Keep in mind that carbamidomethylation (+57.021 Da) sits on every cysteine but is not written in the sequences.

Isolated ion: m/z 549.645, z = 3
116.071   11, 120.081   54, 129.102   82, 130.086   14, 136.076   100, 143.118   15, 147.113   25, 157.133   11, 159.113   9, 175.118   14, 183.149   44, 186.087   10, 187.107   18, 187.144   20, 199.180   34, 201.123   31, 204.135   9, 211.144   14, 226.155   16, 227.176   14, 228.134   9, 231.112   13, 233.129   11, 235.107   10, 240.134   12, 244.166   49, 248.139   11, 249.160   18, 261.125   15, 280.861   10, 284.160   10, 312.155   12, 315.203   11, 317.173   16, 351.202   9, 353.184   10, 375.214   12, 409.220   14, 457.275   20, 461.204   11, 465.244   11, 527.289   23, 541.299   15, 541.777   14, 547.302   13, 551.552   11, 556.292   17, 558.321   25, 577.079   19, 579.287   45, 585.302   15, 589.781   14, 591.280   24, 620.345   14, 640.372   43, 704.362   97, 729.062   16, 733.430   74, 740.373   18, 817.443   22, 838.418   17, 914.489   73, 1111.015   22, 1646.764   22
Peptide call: LYKGISAPILM[+15.9949]EAPK, near certain, 99%
Elemental formula: C76H127N17O21S
Explained intensity: 43%
Backbone bonds with an ion: 7 of 14
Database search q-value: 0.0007
From protein: Mitochondrial thiamine pyrophosphate carrier 1 (CAALFM_CR05480WA, A0A1D8PT04)
Neutral mass: 1645.913 Da
Peak identities:
y1-18	129.10
y1-17	130.09
immonium Y	136.08
y1	147.11
y2-18	226.16
y2	244.17
a2	249.16
y3	315.20
internal LM[+15.9949]EA	461.20
b5-17	558.32
y5	591.28
y6	704.36
b7	733.43
y7	817.44
y8	914.49

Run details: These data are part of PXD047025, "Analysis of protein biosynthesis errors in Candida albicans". Sampled organism(s): Candida albicans. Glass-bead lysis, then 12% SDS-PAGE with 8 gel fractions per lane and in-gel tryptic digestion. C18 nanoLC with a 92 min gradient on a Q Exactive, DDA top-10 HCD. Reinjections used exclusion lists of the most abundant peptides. Recorded for this sample: strain: T0; genotype: wild type; material: cells; medium: YPD; time: exponential phase (OD 1.0-1.5). The protease used was trypsin. The spectra were recorded on Q Exactive.